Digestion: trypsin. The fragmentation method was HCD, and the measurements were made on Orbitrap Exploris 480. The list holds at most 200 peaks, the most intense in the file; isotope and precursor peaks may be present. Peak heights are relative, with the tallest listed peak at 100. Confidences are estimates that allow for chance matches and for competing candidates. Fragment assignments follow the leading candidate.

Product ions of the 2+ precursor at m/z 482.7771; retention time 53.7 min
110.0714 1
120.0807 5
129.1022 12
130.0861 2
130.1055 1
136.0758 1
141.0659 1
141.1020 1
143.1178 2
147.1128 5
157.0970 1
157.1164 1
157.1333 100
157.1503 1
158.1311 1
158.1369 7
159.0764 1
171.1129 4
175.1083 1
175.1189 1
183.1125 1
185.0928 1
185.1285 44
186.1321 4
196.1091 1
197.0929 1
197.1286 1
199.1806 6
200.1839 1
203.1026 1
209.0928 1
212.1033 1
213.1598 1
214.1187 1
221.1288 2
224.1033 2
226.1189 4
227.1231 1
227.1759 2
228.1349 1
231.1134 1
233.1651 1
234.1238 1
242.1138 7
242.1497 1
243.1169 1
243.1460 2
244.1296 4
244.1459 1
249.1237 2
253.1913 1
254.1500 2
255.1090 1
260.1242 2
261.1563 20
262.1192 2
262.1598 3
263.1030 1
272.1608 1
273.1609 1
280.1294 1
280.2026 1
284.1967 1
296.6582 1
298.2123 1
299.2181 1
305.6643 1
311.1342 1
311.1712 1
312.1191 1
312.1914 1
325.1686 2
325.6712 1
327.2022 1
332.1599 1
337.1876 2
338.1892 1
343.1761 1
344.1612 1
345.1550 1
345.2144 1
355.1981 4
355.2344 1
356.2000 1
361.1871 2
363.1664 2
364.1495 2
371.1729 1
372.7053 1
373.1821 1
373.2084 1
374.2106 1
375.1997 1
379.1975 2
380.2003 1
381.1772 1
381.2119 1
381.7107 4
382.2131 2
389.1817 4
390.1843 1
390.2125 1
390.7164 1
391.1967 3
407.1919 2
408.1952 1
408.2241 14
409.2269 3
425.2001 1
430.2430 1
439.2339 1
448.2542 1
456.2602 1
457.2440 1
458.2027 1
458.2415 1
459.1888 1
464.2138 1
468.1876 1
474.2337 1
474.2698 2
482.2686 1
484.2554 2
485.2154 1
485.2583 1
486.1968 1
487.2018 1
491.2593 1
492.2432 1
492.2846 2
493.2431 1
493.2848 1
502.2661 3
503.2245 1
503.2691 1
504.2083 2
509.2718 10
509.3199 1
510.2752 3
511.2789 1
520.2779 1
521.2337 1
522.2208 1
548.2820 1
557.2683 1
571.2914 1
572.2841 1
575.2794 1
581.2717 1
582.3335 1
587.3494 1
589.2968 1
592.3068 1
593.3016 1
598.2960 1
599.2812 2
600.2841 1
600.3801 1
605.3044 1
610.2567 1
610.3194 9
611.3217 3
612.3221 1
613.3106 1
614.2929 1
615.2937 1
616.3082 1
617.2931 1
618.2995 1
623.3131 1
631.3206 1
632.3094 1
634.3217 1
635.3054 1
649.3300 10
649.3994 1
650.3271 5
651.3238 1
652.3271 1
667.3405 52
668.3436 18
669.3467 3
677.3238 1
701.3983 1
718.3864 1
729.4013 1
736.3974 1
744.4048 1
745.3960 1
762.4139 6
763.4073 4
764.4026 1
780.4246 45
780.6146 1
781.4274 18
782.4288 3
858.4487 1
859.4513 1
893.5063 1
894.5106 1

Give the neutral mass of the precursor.
It comes to 963.540 Da, via (m/z − 1.00728) × 2.

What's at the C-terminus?
The residue is lysine (K).

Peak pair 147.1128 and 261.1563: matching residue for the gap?
With a residue mass of 114.0429, asparagine (N) matches the gap of 114.0435.

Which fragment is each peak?
147.11 y1 +K
261.16 y2 +N
408.22 y3 +F
509.27 y4 +T
610.32 y5 +T
305.66 y5++
667.34 y6 +G
780.42 y7 +L
390.72 y7++
893.51 y8 +L
185.13 b2 +AL
298.21 b3 +L
355.23 b4 +G
129.10 y1-H2O
130.09 y1-NH3
243.15 y2-H2O
244.13 y2-NH3
390.21 y3-H2O
391.20 y3-NH3
491.26 y4-H2O
492.24 y4-NH3
592.31 y5-H2O
296.66 y5-H2O++
649.33 y6-H2O
325.17 y6-H2O++
762.41 y7-H2O
381.71 y7-H2O++
280.20 b3-H2O
157.13 a2
141.07 internal-GT-H2O
143.12 internal-LG-CO
159.08 internal-GT
171.11 internal-LG
175.11 internal-TT-CO
185.09 internal-TT-H2O
199.18 internal-LL-CO
203.10 internal-TT
221.13 internal-TF-CO
227.18 internal-LL
231.11 internal-TF-H2O
234.12 internal-FN-CO
242.11 internal-GTT-H2O
249.12 internal-TF
254.15 internal-LGT-H2O
260.12 internal-GTT
262.12 internal-FN
272.16 internal-LGT
284.20 internal-LLG
345.16 internal-TFN-H2O
363.17 internal-TFN
373.21 internal-LGTT
407.19 internal-GTTF
464.21 internal-TTFN
120.08 F immonium
130.11 y1-H2O M+1
158.14 a2 M+1
186.13 b2 M+1
200.18 internal-LL-CO M+1
243.12 internal-GTT-H2O M+1
262.16 y2 M+1
299.22 b3 M+1
325.67 y6-H2O++ M+1
374.21 internal-LGTT M+1
382.21 y7-H2O++ M+1
408.20 internal-GTTF M+1
409.23 y3 M+1
493.24 y4-NH3 M+1
510.28 y4 M+1
511.28 y4 M+2
611.32 y5 M+1
612.32 y5 M+2
668.34 y6 M+1
669.35 y6 M+2
781.43 y7 M+1
782.43 y7 M+2
894.51 y8 M+1

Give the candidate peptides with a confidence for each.
ALLGTTFNK
Conf.: confident, 99%